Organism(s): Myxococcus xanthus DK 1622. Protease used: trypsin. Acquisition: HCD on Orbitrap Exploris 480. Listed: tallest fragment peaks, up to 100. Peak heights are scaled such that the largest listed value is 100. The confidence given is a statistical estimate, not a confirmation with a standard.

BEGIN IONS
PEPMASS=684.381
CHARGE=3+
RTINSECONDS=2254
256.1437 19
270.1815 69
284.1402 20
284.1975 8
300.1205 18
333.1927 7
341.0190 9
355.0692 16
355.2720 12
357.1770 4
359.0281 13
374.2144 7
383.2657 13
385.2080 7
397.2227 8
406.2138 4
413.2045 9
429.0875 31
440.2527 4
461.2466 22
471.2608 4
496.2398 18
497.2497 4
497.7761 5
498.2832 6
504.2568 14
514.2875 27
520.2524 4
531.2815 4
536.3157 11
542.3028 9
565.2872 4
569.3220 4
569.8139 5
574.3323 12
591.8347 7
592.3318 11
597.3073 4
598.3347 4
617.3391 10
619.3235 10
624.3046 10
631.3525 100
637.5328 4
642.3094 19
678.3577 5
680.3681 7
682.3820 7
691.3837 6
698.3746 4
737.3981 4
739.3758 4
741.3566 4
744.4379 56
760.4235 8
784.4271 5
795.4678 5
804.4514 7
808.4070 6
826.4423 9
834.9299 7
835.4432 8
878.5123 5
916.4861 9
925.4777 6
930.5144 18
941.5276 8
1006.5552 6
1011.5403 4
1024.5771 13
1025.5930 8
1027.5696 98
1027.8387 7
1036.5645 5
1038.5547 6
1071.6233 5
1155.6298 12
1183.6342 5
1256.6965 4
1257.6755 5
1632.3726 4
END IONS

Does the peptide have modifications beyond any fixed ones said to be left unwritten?
No modification to report.

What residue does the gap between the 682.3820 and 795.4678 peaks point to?
Gap of 113.0858 observed, consistent with residue mass 113.0841 for leucine or isoleucine (L/I).

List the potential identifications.
* VVALPSDLTQPWLGLSQAR	0.99

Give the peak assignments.
- 256.1437: int PW-CO
- 270.1815: b3
- 284.1402: int PW
- 284.1975: int VAL
- 300.1205: int PSD
- 355.2720: a4
- 374.2144: y3
- 383.2657: b4
- 397.2227: int PWL
- 413.2045: int LPSD
- 440.2527: int LTQP
- 461.2466: y4
- 514.2875: y9^2
- 574.3323: y5
- 631.3525: y6
- 642.3094: int PSDLTQ
- 682.3820: b7
- 744.4379: y7
- 795.4678: b8
- 930.5144: y8
- 1006.5552: b10-H2O
- 1024.5771: b10
- 1027.5696: y9
- 1155.6298: y10

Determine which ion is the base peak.
m/z 631.3525 is due to y6, that is, the last 6 residues (GLSQAR), charge 1+.

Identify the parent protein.
Non-ribosomal peptide synthase MxcG (MXAN_3643, Q1D693), residues 1144 to 1162.